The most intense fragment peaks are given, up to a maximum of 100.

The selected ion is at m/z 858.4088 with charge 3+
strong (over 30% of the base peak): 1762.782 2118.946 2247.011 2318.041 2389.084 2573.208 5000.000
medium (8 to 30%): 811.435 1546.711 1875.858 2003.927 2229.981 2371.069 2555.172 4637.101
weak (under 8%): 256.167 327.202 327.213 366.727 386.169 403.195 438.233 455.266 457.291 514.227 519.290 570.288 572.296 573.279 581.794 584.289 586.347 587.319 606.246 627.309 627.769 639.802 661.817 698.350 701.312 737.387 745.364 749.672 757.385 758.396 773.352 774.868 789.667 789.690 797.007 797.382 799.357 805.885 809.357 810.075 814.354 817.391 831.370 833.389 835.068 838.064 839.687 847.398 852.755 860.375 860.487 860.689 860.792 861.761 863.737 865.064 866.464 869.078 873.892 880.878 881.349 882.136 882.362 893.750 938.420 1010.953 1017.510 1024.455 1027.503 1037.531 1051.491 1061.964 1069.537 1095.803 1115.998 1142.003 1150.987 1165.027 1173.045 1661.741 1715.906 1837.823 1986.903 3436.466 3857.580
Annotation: 256.167: b3, 327.202: b4, 386.169: internal-AAQD, 438.233: b5-NH3, 455.266: b5, 457.291: y4, 570.288: b6, 573.279: y10-NH3++, 581.794: y10++, 698.350: b7, 773.352: y21+++, 811.435: b8, 831.370: y15++, 938.420: y17++, 1017.510: y9-NH3, 1027.503: b10, 1546.711: y14, 1661.741: y15, 1762.782: y16, 1875.858: y17, 1986.903: y18-NH3, 2003.927: y18, 2118.946: y19, 2229.981: y20-NH3, 2247.011: y20, 2318.041: y21, 2371.069: y22-H2O, 2389.084: y22, 2573.208: p
Possible identities: {"AIAAQDQITDGPDDQGNMFQRPGK": "fairly confident"}
Mods: none
Elemental formula: C107H169N33O39S
Intensity explained: 70%
Bond coverage: 11 of 23
Stretches of unproven order: A1-I2, G11-D14, Q15-Q20, R21-K24

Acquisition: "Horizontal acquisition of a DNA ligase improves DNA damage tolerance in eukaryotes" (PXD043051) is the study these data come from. Sample: Adineta vaga. Experimental condition: material: whole animal soluble protein extract. Proteolysis was carried out with trypsin. Mass spectrometer used: timsTOF Pro.